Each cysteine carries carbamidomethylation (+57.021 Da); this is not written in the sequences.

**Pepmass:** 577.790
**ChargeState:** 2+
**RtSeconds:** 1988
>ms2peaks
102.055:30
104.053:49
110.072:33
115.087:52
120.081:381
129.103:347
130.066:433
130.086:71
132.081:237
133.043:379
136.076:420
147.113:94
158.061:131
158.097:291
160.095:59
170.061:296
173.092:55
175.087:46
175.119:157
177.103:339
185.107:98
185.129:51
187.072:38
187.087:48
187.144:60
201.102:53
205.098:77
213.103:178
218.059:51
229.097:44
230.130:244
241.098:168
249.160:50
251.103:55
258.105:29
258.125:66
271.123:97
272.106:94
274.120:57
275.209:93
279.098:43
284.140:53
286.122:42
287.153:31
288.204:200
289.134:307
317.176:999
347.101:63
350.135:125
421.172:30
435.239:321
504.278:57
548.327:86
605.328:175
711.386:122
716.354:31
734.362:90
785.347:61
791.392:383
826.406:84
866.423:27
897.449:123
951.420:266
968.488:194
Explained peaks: y1+ +K = 147.113, y2+ +K = 275.209, y3+ +C = 435.239, y4+ +I = 548.327, y5+ +Y = 711.386, y6+ +D = 826.406, y7+ +A = 897.449, y8+ +A = 968.488, b2+ +WA = 258.125, y1-H2O+ = 129.103, y1-NH3+ = 130.086, a2+ = 230.130, int ADY = 350.135, int AADY = 421.172, C(cam) immonium = 133.043, Y immonium = 136.076
Candidate peptides:
1. WAADYICKK (99%)
Formula: C53H79N13O14S
Theoretical neutral mass: 1153.5590 Da
Likely interfering peptide: GFCGETSELR (2+, m/z 578.26): y1+ = 175.119, b2+ = 205.098, y2+ = 288.204, y4+ = 504.278, y5+ = 605.328, y7+ = 791.392, y8+ = 951.420

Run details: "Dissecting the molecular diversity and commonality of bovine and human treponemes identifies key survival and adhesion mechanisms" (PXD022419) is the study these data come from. Conditions of this sample: material: cell pellet. The digest was prepared with trypsin. The mass spectrometer used for acquisition was Q Exactive.